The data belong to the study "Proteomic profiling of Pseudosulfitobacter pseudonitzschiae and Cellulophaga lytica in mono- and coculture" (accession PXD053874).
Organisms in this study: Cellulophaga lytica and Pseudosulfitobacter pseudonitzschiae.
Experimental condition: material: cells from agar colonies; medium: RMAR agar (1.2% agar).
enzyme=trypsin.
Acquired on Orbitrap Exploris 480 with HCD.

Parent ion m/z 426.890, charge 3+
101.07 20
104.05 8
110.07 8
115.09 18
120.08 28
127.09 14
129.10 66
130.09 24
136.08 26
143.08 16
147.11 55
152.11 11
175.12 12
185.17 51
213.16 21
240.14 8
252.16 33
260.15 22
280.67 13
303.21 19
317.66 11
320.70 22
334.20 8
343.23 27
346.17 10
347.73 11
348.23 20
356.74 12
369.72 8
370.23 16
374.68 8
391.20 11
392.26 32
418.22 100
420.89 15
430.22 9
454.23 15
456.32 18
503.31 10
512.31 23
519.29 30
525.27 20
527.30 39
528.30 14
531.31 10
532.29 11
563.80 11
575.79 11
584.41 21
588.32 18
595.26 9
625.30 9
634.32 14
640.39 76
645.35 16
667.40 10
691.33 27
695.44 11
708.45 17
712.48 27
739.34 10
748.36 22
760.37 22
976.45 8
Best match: FRNLGGDTDRK - 99%
Modified residues: none | Elemental formula: C53H87N19O18 | Explained intensity: 41% | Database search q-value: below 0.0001 | Protein match: Glucose-methanol-choline oxidoreductase (Celly_1667, F0RAT5) | Location: 374-384 | Measured neutral mass: 1277.648 Da | Residues the ladder does not order: F1-N3, T8-D9
Peaks accounted for:
101.07 20 ?
104.05 8 ?
110.07 8 ?
115.09 18 ?
120.08 28 immonium F
127.09 14 ?
129.10 66 y1-18
130.09 24 y1-17
136.08 26 ?
143.08 16 ?
147.11 55 y1
152.11 11 y2^2+
175.12 12 ?
185.17 51 ?
213.16 21 ?
240.14 8 ?
252.16 33 ?
260.15 22 y4^2+
280.67 13 ?
303.21 19 y2
317.66 11 y5^2+
320.70 22 ?
334.20 8 ?
343.23 27 ?
346.17 10 y6^2+
347.73 11 ?
348.23 20 ?
356.74 12 ?
369.72 8 ?
370.23 16 ?
374.68 8 y7^2+
391.20 11 ?
392.26 32 ?
418.22 100 b3
420.89 15 p-18^3+
430.22 9 ?
454.23 15 ?
456.32 18 ?
503.31 10 ?
512.31 23 ?
519.29 30 y4
525.27 20 ?
527.30 39 ?
528.30 14 ?
531.31 10 b4
532.29 11 ?
563.80 11 ?
575.79 11 ?
584.41 21 ?
588.32 18 b5
595.26 9 ?
625.30 9 ?
634.32 14 y5
640.39 76 ?
645.35 16 b6
667.40 10 ?
691.33 27 y6
695.44 11 ?
708.45 17 ?
712.48 27 ?
739.34 10 ?
748.36 22 y7
760.37 22 b7
976.45 8 b9